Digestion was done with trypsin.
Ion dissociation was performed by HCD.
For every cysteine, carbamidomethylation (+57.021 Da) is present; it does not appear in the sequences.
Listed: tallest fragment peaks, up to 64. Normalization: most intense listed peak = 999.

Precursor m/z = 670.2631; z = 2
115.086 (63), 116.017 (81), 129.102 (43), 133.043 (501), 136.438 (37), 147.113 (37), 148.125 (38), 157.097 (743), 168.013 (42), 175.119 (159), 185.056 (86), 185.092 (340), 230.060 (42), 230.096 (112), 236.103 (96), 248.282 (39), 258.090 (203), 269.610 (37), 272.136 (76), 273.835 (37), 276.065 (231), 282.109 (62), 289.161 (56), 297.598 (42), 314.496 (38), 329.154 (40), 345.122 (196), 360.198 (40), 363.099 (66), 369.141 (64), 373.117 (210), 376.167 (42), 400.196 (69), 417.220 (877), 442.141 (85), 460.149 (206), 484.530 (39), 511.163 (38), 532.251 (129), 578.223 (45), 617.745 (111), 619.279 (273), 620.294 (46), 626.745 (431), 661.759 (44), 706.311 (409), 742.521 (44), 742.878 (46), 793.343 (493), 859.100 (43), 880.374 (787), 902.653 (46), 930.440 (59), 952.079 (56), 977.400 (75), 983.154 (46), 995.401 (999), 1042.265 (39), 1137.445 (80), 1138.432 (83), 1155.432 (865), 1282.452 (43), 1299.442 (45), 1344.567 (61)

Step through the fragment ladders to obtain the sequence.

For precursor m/z 670.2631 and charge 2+: neutral mass 1338.512 Da.

y ladder from the C-terminus, baseline water + proton = 19.018:
y1 175.119: +156.101 = R
y2 289.161: +114.042 = N
y3 360.198: +71.037 = A
y4 417.220: +57.022 = G
y5 532.251: +115.031 = tentatively D
y6 619.279: +87.028 = S
y7 706.311: +87.032 = S
y8 793.343: +87.032 = S
y9 880.374: +87.031 = S
y10 995.401: +115.027 = D
y11 1155.432: +160.031 = C(+57.02)
From the end of the y ladder to the whole peptide (MH+): 184.09 = possibly P + S (order not shown)

b series, N-terminal end first, starting from the mass of a proton (1.007):
b2 185.092: +184.085 = possibly P + S (order not shown)
b3 345.122: +160.030 = C(+57.02)
b4 460.149: +115.027 = D

From these steps alone: [184.085]CDSSSS[115.031]GANR.

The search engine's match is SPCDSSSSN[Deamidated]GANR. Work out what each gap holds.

Gap 184.085 -> SP (184.085)
Gap 115.031 -> N[Deamidated] (115.027)
Calculated mass 1338.511 Da; observed 1338.512 Da.

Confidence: 99%
Peak identities:
m/z 133.043: imm(C(cam))
m/z 157.097: a_2
m/z 175.119: y_1
m/z 185.092: b_2
m/z 230.096: internal PC-CO
m/z 258.090: internal PC
m/z 272.136: y_2-NH3
m/z 276.065: internal CD
m/z 289.161: y_2
m/z 345.122: b_3
m/z 360.198: y_3
m/z 363.099: internal CDS
m/z 373.117: internal PCD
m/z 400.196: y_4-NH3
m/z 417.220: y_4
m/z 442.141: b_4-H2O
m/z 460.149: b_4
m/z 532.251: y_5
m/z 578.223: y_11 2+
m/z 617.745: y_12-H2O 2+
m/z 619.279: y_6
m/z 626.745: y_12 2+
m/z 706.311: y_7
m/z 793.343: y_8
m/z 880.374: y_9
m/z 995.401: y_10
m/z 1155.432: y_11